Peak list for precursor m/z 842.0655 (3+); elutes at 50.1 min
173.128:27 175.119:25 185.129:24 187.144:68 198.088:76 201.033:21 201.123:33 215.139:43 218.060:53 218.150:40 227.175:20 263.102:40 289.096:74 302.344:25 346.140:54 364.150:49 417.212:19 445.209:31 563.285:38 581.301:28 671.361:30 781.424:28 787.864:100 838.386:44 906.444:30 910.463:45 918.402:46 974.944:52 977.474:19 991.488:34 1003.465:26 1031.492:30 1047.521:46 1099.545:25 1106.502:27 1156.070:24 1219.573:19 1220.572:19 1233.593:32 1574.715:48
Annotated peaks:
* 173.128 = internal TV-CO
* 175.119 = y1
* 201.123 = internal TV
* 227.175 = internal IL
* 263.102 = b2
* 346.140 = b3-H2O
* 364.150 = b3
* 445.209 = b4-H2O
* 563.285 = y5-H2O
* 581.301 = y5
* 781.424 = y7
* 787.864 = y13^2
* 838.386 = y14^2
* 910.463 = y8
* 918.402 = y15^2
* 974.944 = y16^2
* 1031.492 = y17^2
* 1047.521 = b9
* 1233.593 = y10
* 1574.715 = y13
Candidates:
  FDTVILC[Carbamidomethyl]TPEDWHETVAAYTR (confidence 99%)
Chemical formula: C113H166N28O36S; Error: +0.3 ppm; Share of listed intensity explained: 54%; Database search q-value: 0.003; Neutral mass: 2523.175 Da; Termini: one end was not made by the enzyme; Order not fixed by the main ion series: F1-D2, E10-D11, W12-H13, T15-V16, A17-T20

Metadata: Species of origin: Giardia duodenalis assemblage B. The study tests how stable transfection with a plasmid expressing a foreign gene (E. coli glucuronidase A, GusA, with a puromycin resistance marker) changes the whole proteome of Giardia lamblia WBC6 trophozoites. Untransfected and GusA-transfected trophozoites were compared by label-free shotgun proteomics with three biological replicates each and three repeat injections. Sample details: strain: WBC6; material: trophozoites; genotype: wild type (untransfected); medium: modified TYI-S-33. The digestion used trypsin. How were the spectra acquired? On Q Exactive HF, using HCD.